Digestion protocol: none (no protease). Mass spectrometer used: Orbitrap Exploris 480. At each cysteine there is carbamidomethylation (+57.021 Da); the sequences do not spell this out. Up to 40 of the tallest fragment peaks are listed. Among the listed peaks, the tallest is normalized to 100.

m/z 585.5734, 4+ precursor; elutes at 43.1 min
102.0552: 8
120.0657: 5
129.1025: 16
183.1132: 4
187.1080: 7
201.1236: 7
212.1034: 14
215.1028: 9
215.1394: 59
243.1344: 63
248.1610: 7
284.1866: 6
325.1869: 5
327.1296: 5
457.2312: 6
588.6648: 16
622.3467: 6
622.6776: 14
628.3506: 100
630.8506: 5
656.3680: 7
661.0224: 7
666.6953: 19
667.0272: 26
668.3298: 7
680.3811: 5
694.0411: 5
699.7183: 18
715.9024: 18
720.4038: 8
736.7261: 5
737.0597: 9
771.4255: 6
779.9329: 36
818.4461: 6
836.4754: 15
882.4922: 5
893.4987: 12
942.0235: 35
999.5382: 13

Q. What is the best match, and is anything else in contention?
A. LEVDPNIQAVRTQEKEQIKT [0.99]

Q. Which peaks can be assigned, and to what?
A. 628.35 (y16+++), 243.13 (b2), 215.14 (a2), 779.93 (y13++), 942.02 (y16++), 667.03 (y17+++ isotope), 666.70 (y17+++), 715.90 (y12++), 699.72 (y18+++), 836.48 (y14++), 212.10 (PN internal), 999.54 (y17++), 893.50 (y15++), 215.10 (VD internal), 102.06 (y1-H2O), 187.11 (VD-CO internal), 248.16 (y2), 668.33 (b6), 771.43 (y13-NH3++), 457.23 (b4), 327.13 (DPN internal), 630.85 (y10++), 680.38 (y11++), 120.07 (y1), 325.19 (PNI internal)

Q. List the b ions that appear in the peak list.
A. b2, b4 and b6.